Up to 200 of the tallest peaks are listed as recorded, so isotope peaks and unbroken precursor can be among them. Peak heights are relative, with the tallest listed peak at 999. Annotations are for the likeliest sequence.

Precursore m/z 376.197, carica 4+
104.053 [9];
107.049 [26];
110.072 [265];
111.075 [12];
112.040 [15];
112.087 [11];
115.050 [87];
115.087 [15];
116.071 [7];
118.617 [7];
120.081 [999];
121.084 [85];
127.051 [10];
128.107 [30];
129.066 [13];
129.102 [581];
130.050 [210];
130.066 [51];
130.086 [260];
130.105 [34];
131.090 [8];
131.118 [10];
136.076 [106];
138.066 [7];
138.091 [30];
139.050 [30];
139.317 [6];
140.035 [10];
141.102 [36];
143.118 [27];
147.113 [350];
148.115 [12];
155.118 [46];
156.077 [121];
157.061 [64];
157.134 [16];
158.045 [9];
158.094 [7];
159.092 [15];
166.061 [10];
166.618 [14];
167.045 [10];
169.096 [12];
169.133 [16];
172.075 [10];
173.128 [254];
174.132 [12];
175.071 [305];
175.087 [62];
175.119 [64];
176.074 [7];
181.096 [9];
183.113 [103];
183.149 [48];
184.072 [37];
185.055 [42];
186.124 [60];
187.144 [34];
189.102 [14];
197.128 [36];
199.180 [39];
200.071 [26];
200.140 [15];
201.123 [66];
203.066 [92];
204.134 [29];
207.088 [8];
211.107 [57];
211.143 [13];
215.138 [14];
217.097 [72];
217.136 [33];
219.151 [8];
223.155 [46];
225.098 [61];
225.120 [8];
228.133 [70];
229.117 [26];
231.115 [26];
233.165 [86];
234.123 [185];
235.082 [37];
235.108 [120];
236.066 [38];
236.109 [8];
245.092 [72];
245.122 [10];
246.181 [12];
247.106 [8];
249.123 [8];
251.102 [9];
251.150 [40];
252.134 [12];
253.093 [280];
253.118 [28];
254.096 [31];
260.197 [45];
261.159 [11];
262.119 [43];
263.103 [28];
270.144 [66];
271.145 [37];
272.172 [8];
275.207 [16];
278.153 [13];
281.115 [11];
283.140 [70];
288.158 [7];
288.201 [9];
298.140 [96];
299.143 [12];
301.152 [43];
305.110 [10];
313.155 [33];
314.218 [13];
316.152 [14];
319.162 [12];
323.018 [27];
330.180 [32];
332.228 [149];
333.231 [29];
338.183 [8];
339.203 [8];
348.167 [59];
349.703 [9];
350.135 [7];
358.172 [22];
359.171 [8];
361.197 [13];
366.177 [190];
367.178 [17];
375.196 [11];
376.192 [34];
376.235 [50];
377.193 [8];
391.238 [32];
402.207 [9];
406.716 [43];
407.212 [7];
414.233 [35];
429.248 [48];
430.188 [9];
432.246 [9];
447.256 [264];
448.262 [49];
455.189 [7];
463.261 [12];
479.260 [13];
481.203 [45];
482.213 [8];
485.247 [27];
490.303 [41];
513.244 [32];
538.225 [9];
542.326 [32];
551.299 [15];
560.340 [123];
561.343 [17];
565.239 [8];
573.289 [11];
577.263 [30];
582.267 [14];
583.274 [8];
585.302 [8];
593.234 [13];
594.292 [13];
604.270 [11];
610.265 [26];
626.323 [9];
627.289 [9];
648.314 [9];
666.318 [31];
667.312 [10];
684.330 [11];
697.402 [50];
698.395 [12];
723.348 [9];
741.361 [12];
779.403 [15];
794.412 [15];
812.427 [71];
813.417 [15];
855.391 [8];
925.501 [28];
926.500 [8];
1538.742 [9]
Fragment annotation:
ion	m/z
Imm-H	110.072
Imm-H isotope	111.075
Imm-F	120.081
Imm-F isotope	121.084
y1-18	129.102
y1-17	130.086
y1-17 isotope	131.090
y1	147.113
y1 isotope	148.115
y3^2+	166.618
int. SI-28	173.128
int. SI-28 isotope	174.132
a2	175.071
a2 isotope	176.074
int. SI-18	183.113
b2-18	185.055
int. GK	186.124
int. IN-28	200.140
int. SI	201.123
b2	203.066
int. HI-28	223.155
int. DH-28	225.098
int. IN	228.133
int. LD	229.117
int. FL-28	233.165
int. NF-28	234.123
int. HI	251.150
int. DH	253.093
int. DH isotope	254.096
int. FL	261.159
int. NF	262.119
y2	275.207
a3	288.158
b3-18	298.140
b3-18 isotope	299.143
int. N[Deamidated]GK	301.152
y3-18	314.218
b3	316.152
y3	332.228
y3 isotope	333.231
int. LDH	366.177
int. LDH isotope	367.178
y7^2+	406.716
int. IN[Deamidated]GK	414.233
y4-18	429.248
b4	430.188
y4	447.256
y4 isotope	448.262
y8^2+	463.261
int. LDHI	479.260
int. DHIN[Deamidated]	481.203
int. FLDH	513.244
y5	560.340
y5 isotope	561.343
b5	577.263
y10-17^2+	585.302
y6	697.402
y7-18	794.412
y7	812.427
y8	925.501
y8 isotope	926.500
Top candidate: DSINFLDHIN[Deamidated]GKK
Probability correct: 0.99
Monoisotopic mass: 1500.7573 Da

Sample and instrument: Species of origin: Homo sapiens. Recorded for this sample: material: cell line; strain: OVSAHO. Enzyme: trypsin. Peptide fragmentation: HCD.